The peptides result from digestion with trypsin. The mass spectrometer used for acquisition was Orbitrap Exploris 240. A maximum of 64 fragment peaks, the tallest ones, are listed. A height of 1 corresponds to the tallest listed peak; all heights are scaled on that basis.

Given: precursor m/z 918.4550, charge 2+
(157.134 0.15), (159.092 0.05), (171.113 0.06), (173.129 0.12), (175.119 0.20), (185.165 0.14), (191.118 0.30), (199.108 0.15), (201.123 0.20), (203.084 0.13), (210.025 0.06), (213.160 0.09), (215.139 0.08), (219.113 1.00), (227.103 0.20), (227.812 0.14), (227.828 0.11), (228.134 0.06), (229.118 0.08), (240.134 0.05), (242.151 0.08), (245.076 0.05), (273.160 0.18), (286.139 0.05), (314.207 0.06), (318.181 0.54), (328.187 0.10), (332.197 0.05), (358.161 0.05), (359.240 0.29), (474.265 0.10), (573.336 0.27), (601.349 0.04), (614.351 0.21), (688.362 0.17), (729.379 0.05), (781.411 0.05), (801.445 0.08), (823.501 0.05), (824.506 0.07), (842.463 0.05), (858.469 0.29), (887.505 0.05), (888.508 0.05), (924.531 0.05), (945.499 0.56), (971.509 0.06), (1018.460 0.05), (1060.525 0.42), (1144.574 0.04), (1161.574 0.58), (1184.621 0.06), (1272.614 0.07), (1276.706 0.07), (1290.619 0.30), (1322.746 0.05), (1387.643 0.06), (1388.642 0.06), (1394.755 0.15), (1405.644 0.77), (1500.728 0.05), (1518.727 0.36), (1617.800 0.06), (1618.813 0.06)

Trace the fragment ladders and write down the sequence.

The neutral mass of the precursor (m/z 918.4550, 2+) is 1834.895 Da.

Take water plus a proton (19.018) as the start and read the y series from the C-terminus:
y1 175.119: +156.101 = R
y3 359.240: +184.121 = possibly A + L/I (order not shown)
y4 474.265: +115.025 = D
y5 573.336: +99.071 = V
y6 688.362: +115.026 = D
y7 801.445: +113.083 = L/I
y8 858.469: +57.024 = G
y9 945.499: +87.030 = S
y10 1060.525: +115.026 = D
y11 1161.574: +101.049 = T
y12 1290.619: +129.045 = E
y13 1405.644: +115.025 = D
y14 1518.727: +113.083 = L/I
y15 1617.800: +99.073 = V
Step from the last y ion to MH+: 218.10 = possibly A + F (order not shown)

Beginning at a proton (1.007), read the b ions from the N-terminus:
b2 219.113: +218.106 = possibly A + F (order not shown)
b3 318.181: +99.068 = V

Together the steps give (218.106 Da)VLDETDSGLDVD(184.121 Da)R, with each open stretch written as its mass. I and L are not distinguished.

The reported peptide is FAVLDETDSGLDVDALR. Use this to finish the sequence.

218.106: FA, 218.106 by calculation
184.121: AL, 184.121 by calculation
Peptide mass: 1834.895 Da (calculated).

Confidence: 99%
What each peak is:
175.119,y1
359.240,y3
474.265,y4
573.336,y5
688.362,y6
801.445,y7
858.469,y8
945.499,y9
1060.525,y10
1161.574,y11
1290.619,y12
1405.644,y13
1518.727,y14
1617.800,y15
219.113,b2
318.181,b3
1272.614,y12-H2O
1387.643,y13-H2O
1500.728,y14-H2O
191.118,a2
171.113,internal AV
185.165,internal VL-CO
201.123,internal LD-CO
213.160,internal VL
229.118,internal LD
245.076,internal DE
286.139,internal GLD
328.187,internal VLD
358.161,internal LDE
1388.642,y13-H2O isotope
1618.813,y15 isotope